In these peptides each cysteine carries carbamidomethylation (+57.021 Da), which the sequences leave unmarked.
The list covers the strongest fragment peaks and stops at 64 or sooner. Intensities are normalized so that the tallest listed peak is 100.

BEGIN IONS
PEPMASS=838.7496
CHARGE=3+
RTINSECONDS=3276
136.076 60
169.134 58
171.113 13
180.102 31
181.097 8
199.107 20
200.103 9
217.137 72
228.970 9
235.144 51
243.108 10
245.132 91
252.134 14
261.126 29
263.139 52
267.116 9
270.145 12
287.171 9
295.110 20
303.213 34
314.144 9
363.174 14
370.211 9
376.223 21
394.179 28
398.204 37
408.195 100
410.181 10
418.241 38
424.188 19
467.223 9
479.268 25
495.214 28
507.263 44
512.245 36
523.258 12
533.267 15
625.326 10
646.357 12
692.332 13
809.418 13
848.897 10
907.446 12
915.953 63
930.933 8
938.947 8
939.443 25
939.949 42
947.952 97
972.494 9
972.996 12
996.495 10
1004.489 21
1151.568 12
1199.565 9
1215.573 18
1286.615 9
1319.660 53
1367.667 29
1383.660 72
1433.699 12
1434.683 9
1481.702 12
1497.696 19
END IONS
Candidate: LMYVIPTAQNPAGTTM[+15.9949]YLDDRK (99%)
Modified residues: oxidation on M16; Formula: C110H176N28O35S2; Theoretical neutral mass: 2513.2294 Da; Intensity explained: 77%; Backbone bonds with an ion: 14 of 21; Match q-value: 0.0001; Observed mass: 2513.227 Da
Matched peaks: [(303.213, "y2"), (418.241, "y3"), (533.267, "y4"), (646.357, "y5"), (809.418, "y6"), (1215.573, "y10"), (1286.615, "y11"), (1383.660, "y12"), (692.332, "y12++"), (1497.696, "y13"), (848.897, "y15++"), (947.952, "y17++"), (1004.489, "y18++"), (245.132, "b2"), (408.195, "b3"), (507.263, "b4"), (1151.568, "y10-CH4SO"), (1319.660, "y12-CH4SO"), (1433.699, "y13-CH4SO"), (915.953, "y17-CH4SO++"), (938.947, "y17-H2O++"), (972.494, "y18-CH4SO++"), (217.137, "a2"), (479.268, "a4"), (171.113, "int PT-CO"), (181.097, "int PT-H2O"), (199.107, "int PT"), (200.103, "int AQ"), (235.144, "int YV-CO"), (243.108, "int QN"), (252.134, "int PTA-H2O"), (263.139, "int YV"), (267.116, "int MY-CO"), (270.145, "int PTA"), (295.110, "int MY"), (314.144, "int AQN"), (376.223, "int YVI"), (394.179, "int MYV"), (398.204, "int PTAQ"), (424.188, "int M[+15.9949]YL"), (512.245, "int PTAQN"), (136.076, "Y immonium"), (972.996, "y18-CH4SO++ 13C")]

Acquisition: The sample: organism: Metallosphaera javensis; material: whole cells; treatment: none (host monoculture). The peptides result from digestion with trypsin. Precursors were fragmented using HCD; instrument: Orbitrap Exploris 480.